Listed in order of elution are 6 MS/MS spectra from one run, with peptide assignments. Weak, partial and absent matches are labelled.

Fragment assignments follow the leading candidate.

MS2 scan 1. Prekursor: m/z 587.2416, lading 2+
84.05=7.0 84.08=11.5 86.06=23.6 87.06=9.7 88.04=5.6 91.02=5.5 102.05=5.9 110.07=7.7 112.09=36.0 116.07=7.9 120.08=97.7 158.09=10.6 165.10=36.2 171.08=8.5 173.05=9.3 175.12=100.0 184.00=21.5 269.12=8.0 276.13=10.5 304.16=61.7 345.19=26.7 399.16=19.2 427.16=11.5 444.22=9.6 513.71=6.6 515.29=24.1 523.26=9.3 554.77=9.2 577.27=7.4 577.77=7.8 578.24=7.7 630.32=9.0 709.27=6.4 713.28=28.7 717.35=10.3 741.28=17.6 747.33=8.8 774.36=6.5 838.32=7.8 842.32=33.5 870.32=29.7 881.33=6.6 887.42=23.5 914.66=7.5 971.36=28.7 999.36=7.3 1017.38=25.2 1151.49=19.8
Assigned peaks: y1 (175.12); imm F (120.08); y2 (304.16); imm R-NH3 (112.09); b7 (870.32); a6 (713.28); a8 (971.36); a3 (399.16); b6 (741.28); b3 (427.16); y1-NH3 (158.09); b2 (276.13); y6 (747.33); precursor-H2O^2 (578.24); b8 (999.36); imm E-H2O (84.05); y7-NH3 (881.33); y8^2 (513.71); imm E (102.05)
Top hit: FQEGQEEER and a sodium ion in place of a proton (+21.982 Da), position not fixed by the fragments
Confidence in the match: 0.90

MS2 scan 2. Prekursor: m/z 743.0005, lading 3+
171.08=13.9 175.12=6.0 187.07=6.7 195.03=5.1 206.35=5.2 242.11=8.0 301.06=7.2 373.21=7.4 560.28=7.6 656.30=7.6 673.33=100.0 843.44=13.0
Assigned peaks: y7 (673.33); int P[Oxidation]G (171.08); y9 (843.44); int P[Oxidation]GA (242.11); y7-NH3 (656.30); y6 (560.28); b2 (187.07); y1 (175.12)
Top hit: GEDGKDGSP[Oxidation]GEPGANGLP[Oxidation]GAAGER
Confidence in the match: 0.15
Alternative assignments: GEDGKDGSPGEP[Oxidation]GANGLP[Oxidation]GAAGER [0.15]
Same sequence; the site is what is uncertain.

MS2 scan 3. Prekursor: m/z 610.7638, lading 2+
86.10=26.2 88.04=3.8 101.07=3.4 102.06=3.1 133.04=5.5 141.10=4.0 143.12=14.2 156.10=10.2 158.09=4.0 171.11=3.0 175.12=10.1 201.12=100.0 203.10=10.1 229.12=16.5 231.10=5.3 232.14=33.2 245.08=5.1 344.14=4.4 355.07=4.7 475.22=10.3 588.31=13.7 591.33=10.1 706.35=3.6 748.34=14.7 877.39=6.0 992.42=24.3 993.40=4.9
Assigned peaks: a2 (201.12); y2 (232.14); imm L/I (86.10); y8 (992.42); b2 (229.12); y6 (748.34); y5 (588.31); y4 (475.22); y1 (175.12); y7 (877.39); imm C(cam) (133.04); int DE (245.08); b3 (344.14); y1-NH3 (158.09); a1 (88.04); imm Q (101.07); imm E (102.06)
Top hit: DIDEC[Carbamidomethyl]LQN[Deamidated]GR
Confidence in the match: 0.98
Elemental formula: C47H77N15O21S
Precursor mass error: -0.7 ppm

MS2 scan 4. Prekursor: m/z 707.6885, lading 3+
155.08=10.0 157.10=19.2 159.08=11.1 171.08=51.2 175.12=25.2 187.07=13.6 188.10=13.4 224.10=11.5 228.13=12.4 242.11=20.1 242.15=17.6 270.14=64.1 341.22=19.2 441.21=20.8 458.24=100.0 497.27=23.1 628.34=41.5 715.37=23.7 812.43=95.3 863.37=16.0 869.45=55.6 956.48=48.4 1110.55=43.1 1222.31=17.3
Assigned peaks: y4 (458.24); y8 (812.43); int P[Oxidation]GV (270.14); y9 (869.45); int P[Oxidation]G (171.08); y10 (956.48); y12 (1110.55); y6 (628.34); y1 (175.12); y7 (715.37); int P[Oxidation]GVVGA (497.27); y4-NH3 (441.21); int GPS (242.11); int GV (157.10); b2 (187.07); int VGA (228.13); int GPS-H2O (224.10); a2 (159.08); int GP (155.08)
Top hit: GEP[Oxidation]GVVGAVGTAGPSGPSGLPGER
Confidence in the match: 0.40

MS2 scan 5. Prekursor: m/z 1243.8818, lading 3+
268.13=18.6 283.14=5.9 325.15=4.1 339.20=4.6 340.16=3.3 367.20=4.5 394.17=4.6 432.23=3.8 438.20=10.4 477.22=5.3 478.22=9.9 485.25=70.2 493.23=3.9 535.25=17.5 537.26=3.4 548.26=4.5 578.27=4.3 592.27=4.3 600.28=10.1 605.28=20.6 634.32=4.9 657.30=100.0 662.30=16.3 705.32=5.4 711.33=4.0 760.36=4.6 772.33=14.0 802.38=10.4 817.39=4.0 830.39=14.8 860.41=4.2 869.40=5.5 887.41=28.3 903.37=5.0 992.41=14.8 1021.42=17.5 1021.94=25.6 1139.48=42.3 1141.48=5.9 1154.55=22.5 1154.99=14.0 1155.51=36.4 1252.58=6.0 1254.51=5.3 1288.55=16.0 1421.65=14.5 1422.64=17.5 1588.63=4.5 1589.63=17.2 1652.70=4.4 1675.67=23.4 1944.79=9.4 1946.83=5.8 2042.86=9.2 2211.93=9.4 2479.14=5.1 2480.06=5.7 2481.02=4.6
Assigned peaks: y5 (657.30); y3 (485.25); y9 (1139.48); b10 (887.41); y15 (1675.67); b13 (1154.55); b6 (605.28); int GPP[Oxidation] (268.13); y19^2 (1021.42); int PP[Oxidation]GP[Oxidation]PG (535.25); b7 (662.30); y25^2 (1288.55); y8 (992.41); b9 (830.39); b16 (1421.65); y22^2 (1154.99); y6 (772.33); int P[Oxidation]GP[Oxidation]PG (438.20); y4 (600.28); y21 (2211.93); y18 (1944.79); b3 (283.14); b10-H2O (869.40); y10 (1254.51); b5 (477.22); y14 (1588.63); int PP[Oxidation]GV (367.20); int PQGHQ (548.26); int GPP[Oxidation]G (325.15); b16^2 (711.33); int P[Oxidation]GPP[Oxidation]GV (537.26); b4 (340.16)
Top hit: GPQGHQGPAGPP[Oxidation]GP[Oxidation]PGPP[Oxidation]GPP[Oxidation]GVSGGGYDFGYDGDFYR
Confidence in the match: 0.35
Alternative assignments: GPQGHQGPAGP[Oxidation]PGPP[Oxidation]GPP[Oxidation]GPP[Oxidation]GVSGGGYDFGYDGDFYR [0.35]
Same sequence; the site is what is uncertain.

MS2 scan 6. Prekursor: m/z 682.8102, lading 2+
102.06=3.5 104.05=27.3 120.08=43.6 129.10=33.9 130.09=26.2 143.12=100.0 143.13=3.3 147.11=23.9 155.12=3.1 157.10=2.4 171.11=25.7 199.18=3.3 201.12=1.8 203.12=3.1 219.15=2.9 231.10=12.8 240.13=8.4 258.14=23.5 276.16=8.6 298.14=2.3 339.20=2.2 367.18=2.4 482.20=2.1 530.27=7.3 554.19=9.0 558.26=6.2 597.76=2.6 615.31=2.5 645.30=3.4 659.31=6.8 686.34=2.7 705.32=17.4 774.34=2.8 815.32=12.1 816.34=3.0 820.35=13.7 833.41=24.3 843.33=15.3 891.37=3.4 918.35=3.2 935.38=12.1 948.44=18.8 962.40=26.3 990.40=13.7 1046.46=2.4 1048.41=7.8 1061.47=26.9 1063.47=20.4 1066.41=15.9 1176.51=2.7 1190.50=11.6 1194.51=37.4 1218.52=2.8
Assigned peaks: no ion series assigned
Top hit: no reliable match

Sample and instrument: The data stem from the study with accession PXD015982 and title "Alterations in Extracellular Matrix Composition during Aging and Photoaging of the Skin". Taxonomy: Homo sapiens. Recorded for this sample: material: skin, hip; extract: cellular fraction (NaCl/CHAPS). Digest: trypsin. Spectrometer: LTQ Orbitrap Velos.